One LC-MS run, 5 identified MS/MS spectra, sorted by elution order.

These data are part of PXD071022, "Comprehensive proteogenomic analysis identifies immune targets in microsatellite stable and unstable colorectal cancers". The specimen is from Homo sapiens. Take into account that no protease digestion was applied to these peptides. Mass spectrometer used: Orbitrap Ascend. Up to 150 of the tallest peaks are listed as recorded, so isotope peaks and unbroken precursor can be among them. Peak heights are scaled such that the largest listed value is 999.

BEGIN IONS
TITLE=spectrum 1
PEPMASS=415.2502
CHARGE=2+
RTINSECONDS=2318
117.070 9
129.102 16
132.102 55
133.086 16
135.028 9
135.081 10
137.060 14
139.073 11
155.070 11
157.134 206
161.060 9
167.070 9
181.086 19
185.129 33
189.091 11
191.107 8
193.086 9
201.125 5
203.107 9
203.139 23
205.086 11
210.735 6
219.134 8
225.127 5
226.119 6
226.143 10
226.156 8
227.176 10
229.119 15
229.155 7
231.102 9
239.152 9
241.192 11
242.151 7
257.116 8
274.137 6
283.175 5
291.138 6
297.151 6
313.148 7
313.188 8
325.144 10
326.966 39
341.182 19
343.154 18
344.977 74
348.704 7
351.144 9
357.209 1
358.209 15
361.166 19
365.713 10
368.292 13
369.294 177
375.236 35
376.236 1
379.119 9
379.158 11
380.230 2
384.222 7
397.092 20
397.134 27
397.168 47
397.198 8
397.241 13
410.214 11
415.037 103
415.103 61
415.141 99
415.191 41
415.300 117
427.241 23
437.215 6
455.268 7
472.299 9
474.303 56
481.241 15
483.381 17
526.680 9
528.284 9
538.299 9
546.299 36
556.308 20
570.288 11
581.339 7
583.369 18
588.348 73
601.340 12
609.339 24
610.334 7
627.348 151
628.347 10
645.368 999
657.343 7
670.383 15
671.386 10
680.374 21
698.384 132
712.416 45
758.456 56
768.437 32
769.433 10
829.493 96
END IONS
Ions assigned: a2 = 157.13, b2 = 185.13, y2-H2O = 201.13, y2 = 219.13, b3 = 242.15, y3-NH3 = 358.21, y3 = 375.24, y3+i = 376.24, internal LGNV = 384.22, internal GNVR = 427.24, b5 = 455.27, y4 = 474.30, y5 = 588.35, y6 = 645.37, b7 = 712.42, y7 = 758.46, parent = 829.49
Hits:
1. ALGNVRTV | 90%
2. ALGAASRAL | 5%
Elemental formula: C35H64N12O11; Mass error: +4.9 ppm; Explained intensity: 46%

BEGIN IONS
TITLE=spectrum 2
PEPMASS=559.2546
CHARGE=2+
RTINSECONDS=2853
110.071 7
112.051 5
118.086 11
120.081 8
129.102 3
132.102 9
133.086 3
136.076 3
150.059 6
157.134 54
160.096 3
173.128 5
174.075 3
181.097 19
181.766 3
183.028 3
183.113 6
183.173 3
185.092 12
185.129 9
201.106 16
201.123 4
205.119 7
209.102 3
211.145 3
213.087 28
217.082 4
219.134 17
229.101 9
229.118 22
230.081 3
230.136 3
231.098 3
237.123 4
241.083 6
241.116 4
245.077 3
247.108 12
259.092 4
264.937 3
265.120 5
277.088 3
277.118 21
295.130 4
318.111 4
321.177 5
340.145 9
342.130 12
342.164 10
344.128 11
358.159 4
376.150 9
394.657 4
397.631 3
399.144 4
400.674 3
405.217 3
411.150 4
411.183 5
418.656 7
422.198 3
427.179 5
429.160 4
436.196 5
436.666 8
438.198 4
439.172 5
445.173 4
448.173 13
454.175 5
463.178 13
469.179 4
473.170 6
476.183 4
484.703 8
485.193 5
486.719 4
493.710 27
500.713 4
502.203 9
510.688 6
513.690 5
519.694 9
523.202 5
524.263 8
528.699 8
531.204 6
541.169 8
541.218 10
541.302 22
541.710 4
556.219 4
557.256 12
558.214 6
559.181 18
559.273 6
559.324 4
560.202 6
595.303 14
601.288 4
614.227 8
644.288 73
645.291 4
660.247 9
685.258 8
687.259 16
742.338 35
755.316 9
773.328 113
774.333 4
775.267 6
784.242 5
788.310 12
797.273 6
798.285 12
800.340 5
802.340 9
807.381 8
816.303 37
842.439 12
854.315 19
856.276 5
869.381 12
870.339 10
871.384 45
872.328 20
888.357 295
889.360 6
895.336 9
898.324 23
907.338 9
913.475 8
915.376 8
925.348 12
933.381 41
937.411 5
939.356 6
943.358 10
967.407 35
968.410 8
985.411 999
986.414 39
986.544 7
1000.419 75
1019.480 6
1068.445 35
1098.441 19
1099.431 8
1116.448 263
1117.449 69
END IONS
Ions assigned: imm(H) = 110.07, y1 = 118.09, a2 = 157.13, b2 = 185.13, y2-H2O = 229.12, y3-H2O = 358.16, b8²⁺ = 436.20, b9²⁺ = 500.71, y4 = 523.20, b5 = 524.26, b6 = 595.30, b7 = 742.34, y7 = 802.34, b8-CH4SO = 807.38, y8-CH4SO = 869.38, b8 = 871.38, y8-H2O = 915.38, y8 = 933.38, b9 = 1000.42
Hits:
1. ALMAHAM(+15.99)EEV | 85%
2. another sequence or form | 15%
Elemental formula: C46H76N12O16S2; Mass error: +0.3 ppm; Explained intensity: 11%

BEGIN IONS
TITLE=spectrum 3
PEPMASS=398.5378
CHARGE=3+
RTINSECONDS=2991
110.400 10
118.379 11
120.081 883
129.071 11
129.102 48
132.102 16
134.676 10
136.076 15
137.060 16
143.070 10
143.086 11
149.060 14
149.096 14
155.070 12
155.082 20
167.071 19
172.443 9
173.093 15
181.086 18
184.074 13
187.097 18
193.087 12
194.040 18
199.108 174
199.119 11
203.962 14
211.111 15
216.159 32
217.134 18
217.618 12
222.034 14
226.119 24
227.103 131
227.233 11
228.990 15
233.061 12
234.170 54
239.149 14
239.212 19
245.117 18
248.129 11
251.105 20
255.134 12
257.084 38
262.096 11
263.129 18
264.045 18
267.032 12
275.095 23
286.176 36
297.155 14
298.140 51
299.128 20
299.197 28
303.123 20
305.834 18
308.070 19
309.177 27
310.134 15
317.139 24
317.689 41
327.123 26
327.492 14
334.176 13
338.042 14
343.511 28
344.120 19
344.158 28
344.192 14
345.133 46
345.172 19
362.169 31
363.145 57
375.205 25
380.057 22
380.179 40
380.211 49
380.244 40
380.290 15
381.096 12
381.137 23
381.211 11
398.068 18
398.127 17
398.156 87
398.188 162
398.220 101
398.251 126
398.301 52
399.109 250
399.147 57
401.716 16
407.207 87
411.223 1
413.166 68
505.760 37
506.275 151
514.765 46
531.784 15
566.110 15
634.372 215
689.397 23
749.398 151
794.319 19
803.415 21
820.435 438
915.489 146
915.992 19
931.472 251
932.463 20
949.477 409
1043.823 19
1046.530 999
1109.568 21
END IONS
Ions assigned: imm(F) = 120.08, internal PE-CO = 199.11, a2 = 217.13, internal PE = 227.10, y2 = 251.11, internal PEA = 298.14, y5-NH3²⁺ = 309.18, y5²⁺ = 317.69, y6²⁺ = 375.21, y7-H2O²⁺ = 401.72, y3 = 407.21, internal PEAD = 413.17, y4 = 506.28, y9-H2O²⁺ = 514.77, y5 = 634.37, y6 = 749.40, y7-NH3 = 803.42, y7 = 820.44, y8-H2O = 931.47, y8 = 949.48, y9 = 1046.53
Hits:
1. FPEADKVRTM | 99%
Elemental formula: C52H84N14O16S; Mass error: +0.4 ppm; Explained intensity: 61%

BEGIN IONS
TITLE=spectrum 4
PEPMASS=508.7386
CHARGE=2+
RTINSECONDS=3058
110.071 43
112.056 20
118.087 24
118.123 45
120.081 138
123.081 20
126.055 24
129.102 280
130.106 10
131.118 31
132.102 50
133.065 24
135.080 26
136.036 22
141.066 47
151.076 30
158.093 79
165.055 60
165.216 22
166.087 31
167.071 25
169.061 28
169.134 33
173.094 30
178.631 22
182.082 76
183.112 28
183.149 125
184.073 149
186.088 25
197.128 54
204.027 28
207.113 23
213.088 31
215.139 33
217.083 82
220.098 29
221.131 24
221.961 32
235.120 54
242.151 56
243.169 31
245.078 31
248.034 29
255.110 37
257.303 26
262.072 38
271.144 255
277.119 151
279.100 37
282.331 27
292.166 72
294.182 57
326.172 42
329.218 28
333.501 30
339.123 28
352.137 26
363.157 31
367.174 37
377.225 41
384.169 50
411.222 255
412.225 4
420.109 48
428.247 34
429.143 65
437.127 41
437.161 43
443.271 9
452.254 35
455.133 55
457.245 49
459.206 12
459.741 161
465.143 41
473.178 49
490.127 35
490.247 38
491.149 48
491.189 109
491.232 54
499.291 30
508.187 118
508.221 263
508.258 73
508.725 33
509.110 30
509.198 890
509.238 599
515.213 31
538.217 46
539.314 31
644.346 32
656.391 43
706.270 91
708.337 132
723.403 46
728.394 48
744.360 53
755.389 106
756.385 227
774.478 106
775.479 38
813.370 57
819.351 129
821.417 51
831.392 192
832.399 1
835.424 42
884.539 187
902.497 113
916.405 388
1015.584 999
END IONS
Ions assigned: imm(F) = 120.08, a2 = 158.09, y1 = 166.09, b2-NH3 = 169.06, b2 = 186.09, b3-H2O = 255.11, y2 = 294.18, y3 = 457.25, b7-NH3 = 706.27, y6 = 744.36, y7 = 831.39, y7+i = 832.40
Hits:
1. NASATDYKF | 90%
Elemental formula: C45H65N11O16; Mass error: +1.5 ppm; Explained intensity: 8%

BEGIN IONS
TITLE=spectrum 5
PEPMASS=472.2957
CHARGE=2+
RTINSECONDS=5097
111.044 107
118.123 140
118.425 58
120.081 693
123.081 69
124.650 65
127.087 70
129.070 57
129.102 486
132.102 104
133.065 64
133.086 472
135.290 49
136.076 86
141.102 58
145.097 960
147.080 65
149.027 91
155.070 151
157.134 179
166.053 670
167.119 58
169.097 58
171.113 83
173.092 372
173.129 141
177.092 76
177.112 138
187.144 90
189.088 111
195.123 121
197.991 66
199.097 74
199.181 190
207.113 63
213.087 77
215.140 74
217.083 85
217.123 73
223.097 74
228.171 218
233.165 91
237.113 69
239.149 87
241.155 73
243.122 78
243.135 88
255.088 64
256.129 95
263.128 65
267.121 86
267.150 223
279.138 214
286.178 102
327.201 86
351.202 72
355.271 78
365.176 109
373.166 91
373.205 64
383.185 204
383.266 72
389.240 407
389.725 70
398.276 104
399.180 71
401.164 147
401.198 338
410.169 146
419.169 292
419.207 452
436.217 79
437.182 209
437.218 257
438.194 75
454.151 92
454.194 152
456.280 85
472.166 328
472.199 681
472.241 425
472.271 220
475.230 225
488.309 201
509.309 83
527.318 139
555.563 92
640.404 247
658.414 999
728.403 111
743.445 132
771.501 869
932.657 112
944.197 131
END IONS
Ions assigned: y1 = 132.10, a2 = 145.10, b2 = 173.09, y2-H2O = 243.14, b3 = 286.18, internal LGLV = 383.27, y3 = 389.24, internal GLVK = 398.28, b5 = 456.28, y4 = 488.31, y6-H2O = 640.40, y6 = 658.41, y7 = 771.50
Hits:
1. TALGLVKEL | 98%
Elemental formula: C43H78N10O13; Mass error: +2.0 ppm; Explained intensity: 27%